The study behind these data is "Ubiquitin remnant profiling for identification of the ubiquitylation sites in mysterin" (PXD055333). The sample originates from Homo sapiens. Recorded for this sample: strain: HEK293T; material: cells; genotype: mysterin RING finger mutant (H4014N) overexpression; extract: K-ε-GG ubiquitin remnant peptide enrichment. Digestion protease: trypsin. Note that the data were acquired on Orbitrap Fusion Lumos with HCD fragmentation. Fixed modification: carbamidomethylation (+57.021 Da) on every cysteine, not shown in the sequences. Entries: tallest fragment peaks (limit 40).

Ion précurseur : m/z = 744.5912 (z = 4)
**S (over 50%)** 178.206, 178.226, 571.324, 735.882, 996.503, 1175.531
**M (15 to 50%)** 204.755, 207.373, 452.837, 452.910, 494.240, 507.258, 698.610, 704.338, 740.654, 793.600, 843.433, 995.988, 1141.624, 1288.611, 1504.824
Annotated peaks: 704.338 (y_5+) | 1175.531 (y_9+) | 1288.611 (y_10+)
Proposed peptide: TVQHQDCSPLSGDYVIEDVQGDDK(gg)R
Chance of being right: 0.60
Other possibilities: none